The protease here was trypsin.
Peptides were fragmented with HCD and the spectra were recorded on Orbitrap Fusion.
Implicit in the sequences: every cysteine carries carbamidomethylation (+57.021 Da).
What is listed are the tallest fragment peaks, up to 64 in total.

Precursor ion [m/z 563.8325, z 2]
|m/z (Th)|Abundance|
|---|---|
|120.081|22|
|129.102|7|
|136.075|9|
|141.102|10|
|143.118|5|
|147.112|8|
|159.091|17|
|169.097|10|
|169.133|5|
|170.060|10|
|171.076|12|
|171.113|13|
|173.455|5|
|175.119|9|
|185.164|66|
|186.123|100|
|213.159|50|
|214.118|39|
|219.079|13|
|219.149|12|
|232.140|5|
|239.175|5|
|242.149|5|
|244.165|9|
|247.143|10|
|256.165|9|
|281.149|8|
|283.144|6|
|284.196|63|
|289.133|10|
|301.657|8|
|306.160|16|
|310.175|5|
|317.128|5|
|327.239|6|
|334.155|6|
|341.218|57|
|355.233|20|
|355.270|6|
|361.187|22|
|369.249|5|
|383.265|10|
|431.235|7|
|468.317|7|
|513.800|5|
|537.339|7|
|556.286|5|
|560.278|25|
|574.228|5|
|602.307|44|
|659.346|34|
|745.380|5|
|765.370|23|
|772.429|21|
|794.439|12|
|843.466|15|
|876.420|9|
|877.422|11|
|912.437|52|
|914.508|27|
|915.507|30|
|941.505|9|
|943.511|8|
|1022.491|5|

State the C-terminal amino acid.
Arginine, written R.

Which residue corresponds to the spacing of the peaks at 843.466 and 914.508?
The gap amounts to 71.042; the matching residue is alanine (A) at residue mass 71.037.

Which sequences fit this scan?
LVAALVEQAGR
Estimated probability: 0.99

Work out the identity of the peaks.
* 175.119 = y1
* 185.164 = a2
* 213.159 = b2
* 232.140 = y2
* 242.149 = int(VAA)
* 256.165 = int(AAL)
* 284.196 = b3
* 327.239 = a4
* 355.233 = b4
* 431.235 = y4
* 468.317 = b5
* 560.278 = y5
* 659.346 = y6
* 772.429 = y7
* 843.466 = y8
* 914.508 = y9
* 915.507 = y9 13C
Further peaks fit a co-eluting peptide: WFEQPVPPK, 2+, precursor 564.30. Ions: y1 147.112, y2 244.165, b2 334.155, y3 341.218, y5 537.339, y7 794.439, y8 941.505